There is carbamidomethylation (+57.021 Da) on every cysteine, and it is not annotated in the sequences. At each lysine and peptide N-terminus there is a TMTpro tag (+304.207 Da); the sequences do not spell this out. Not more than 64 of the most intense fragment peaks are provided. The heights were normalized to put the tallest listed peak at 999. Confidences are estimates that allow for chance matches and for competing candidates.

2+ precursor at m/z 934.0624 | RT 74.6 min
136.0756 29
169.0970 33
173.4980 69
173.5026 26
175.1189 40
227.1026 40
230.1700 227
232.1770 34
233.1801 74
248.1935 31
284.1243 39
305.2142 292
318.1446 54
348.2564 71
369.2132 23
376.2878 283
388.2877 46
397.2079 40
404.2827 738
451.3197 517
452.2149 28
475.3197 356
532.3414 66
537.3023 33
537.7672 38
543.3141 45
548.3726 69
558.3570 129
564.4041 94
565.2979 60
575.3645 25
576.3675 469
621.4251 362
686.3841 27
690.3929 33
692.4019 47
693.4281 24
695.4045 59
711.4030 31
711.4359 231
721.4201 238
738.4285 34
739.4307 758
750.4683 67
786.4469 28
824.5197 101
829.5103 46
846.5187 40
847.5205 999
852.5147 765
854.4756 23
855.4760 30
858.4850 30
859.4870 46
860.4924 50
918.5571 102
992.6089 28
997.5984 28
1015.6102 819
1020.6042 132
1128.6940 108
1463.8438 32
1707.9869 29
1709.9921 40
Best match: VATYLPAPEGLK
Posterior probability: 99%
Modifications: only the fixed ones; Chemical formula: C75[13C]14H145N15[15N]4O23; Calculated mass: 1866.1112 Da; Mass error: -0.5 ppm; Neutral mass: 1866.110 Da
Fragment ions: 847.5205 y5, 1015.6102 y7, 852.5147 b5, 739.4307 b4, 404.2827 b1, 451.3197 y1, 576.3675 b3, 621.4251 y3, 475.3197 b2, 305.2142 whole tag, 376.2878 a1, 721.4201 b4-18, 711.4359 a4, 1020.6042 b7, 558.3570 b3-18, 1128.6940 y8, 918.5571 y6, 824.5197 a5, 564.4041 y2, 548.3726 a3, 750.4683 y4, 565.2979 int. PAPEGL, 829.5103 y5-18, 397.2079 int. PEGL, 227.1026 int. PE, 284.1243 int. PEG, 169.0970 int. PA, 1463.8438 y11, 136.0756 imm Y, 997.5984 y7-18, 452.2149 int. PAPEG, 992.6089 a7

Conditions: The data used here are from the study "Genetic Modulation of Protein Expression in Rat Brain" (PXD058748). Organism(s): Rattus norvegicus. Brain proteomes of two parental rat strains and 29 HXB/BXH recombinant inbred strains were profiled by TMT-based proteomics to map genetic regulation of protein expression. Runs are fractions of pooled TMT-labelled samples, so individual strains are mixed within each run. Conditions of this sample: material: whole brain. The digest was prepared with trypsin. MS instrument: Orbitrap Fusion | fragmentation: HCD.